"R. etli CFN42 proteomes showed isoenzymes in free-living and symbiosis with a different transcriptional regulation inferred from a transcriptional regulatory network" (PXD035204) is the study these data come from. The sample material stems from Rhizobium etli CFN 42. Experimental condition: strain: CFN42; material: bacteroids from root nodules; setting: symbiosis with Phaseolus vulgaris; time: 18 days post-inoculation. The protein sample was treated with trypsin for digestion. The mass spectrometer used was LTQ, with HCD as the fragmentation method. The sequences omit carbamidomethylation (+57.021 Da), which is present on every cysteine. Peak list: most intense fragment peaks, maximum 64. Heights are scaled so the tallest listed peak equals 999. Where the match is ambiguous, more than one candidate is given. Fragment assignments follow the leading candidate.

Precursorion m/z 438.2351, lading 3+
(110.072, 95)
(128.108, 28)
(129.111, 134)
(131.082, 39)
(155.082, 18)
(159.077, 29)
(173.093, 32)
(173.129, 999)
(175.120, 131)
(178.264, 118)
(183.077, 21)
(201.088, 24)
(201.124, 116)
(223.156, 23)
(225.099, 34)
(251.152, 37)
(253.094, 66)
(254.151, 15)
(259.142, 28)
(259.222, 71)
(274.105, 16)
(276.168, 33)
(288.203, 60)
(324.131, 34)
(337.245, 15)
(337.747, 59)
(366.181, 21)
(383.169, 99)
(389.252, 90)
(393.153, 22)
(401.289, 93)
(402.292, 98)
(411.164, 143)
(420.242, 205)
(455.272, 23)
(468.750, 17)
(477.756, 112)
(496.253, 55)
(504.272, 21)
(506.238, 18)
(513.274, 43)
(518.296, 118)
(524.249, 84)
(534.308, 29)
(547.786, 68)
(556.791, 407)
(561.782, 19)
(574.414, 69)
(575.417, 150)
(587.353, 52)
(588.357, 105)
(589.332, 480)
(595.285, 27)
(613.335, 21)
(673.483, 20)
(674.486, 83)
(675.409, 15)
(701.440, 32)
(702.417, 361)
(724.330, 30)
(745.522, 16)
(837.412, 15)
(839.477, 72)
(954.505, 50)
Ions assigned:
y1 +R 175.12
y2 +T 276.17
y3 +I 389.25
y4 +E 518.30
y5 +A 589.33
y6 +L 702.42
y7 +H 839.48
y7++ 420.24
y8 +D 954.51
y8++ 477.76
y9++ +A 513.27
y10++ +S 556.79
y11++ +L 613.34
b2 +SL 201.12
y2-NH3 259.14
y8-H2O++ 468.75
y9-H2O++ 504.27
y10-H2O++ 547.79
a2 173.13
int SA-CO 131.08
int SA 159.08
int AE-CO 173.09
int AE-H2O 183.08
int AE 201.09
int HL-CO 223.16
int DH-CO 225.10
int HL 251.15
int DH 253.09
int SAD 274.11
int ADH 324.13
int DHL 366.18
int SADH 411.16
immonium H 110.07
Peptide candidates:
  SLSADHLAEITR: near certain
Molecular formula: C55H93N17O20
Calculated monoisotopic mass: 1311.6783 Da
Mass error: +3.9 ppm
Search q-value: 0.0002
Protein: Hypothetical conserved protein (RHE_PD00079, Q8KL08)
Position in protein: 710-721
Protein's organism: Rhizobium etli
Neutral mass: 1311.683 Da
Residues whose order the peaks leave open: none